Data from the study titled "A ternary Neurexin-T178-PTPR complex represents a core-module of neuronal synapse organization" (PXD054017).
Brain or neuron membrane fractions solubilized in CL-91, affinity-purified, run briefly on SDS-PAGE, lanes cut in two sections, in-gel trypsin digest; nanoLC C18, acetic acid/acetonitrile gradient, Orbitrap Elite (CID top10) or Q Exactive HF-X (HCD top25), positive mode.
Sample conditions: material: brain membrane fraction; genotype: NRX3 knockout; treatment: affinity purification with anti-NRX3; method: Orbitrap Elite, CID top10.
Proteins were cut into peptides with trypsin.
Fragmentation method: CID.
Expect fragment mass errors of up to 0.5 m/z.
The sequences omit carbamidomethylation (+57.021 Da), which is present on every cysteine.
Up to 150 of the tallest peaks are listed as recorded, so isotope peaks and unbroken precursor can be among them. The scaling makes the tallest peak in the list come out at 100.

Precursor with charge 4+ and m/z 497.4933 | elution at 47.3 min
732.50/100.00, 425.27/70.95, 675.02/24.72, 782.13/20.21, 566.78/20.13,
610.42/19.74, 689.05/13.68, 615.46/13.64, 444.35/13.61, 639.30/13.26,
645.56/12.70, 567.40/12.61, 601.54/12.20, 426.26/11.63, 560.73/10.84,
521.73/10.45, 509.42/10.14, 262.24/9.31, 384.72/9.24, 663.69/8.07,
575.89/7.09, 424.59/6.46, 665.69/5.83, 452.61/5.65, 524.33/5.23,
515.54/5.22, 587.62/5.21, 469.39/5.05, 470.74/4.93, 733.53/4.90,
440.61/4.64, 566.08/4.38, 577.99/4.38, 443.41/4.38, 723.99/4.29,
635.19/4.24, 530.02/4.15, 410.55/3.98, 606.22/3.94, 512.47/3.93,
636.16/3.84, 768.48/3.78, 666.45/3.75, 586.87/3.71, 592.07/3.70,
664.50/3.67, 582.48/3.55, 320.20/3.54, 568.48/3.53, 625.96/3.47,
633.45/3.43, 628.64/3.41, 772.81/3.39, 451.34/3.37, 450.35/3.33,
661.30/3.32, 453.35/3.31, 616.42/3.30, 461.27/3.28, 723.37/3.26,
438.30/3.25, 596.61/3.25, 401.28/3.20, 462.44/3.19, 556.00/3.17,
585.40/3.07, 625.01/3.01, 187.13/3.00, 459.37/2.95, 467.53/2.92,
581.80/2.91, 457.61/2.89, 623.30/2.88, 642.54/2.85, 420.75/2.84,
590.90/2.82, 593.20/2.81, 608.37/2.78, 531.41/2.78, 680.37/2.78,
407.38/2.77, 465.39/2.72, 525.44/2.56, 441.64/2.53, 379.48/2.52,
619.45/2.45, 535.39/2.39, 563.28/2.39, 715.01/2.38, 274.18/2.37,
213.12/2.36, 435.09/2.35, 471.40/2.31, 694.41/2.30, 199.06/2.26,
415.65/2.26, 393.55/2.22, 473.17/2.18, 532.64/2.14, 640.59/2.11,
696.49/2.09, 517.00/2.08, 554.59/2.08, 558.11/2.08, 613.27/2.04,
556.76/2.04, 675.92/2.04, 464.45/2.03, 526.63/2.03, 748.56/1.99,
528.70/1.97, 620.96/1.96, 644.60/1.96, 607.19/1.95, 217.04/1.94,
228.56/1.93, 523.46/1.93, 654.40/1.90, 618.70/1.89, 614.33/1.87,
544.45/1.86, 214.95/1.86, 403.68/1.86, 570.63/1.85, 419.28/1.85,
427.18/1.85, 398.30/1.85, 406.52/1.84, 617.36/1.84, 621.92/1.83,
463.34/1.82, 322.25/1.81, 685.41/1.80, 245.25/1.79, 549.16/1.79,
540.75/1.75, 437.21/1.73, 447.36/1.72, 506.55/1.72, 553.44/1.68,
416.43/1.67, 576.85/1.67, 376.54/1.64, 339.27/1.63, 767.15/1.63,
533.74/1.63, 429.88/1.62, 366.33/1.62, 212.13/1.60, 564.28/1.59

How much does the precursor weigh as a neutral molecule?
Take the m/z, subtract 1.00728, multiply what remains by 4, and you get 1985.944 Da.

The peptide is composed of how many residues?
16 residues in total.

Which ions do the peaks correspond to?
262.24 -> y2, 425.27 -> y3, 524.33 -> y4, 639.30 -> y5, 768.48 -> y6, 384.72 -> y6^2, 509.42 -> b8^2, 566.78 -> b9^2, 610.42 -> b10^2, 675.02 -> b11^2, 732.50 -> b12^2, 782.13 -> b13^2, 521.73 -> b13^3, 601.54 -> b10-H2O^2, 426.26 -> y3 13C

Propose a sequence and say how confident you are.
RELDRFSLDSEDVYSR (confident)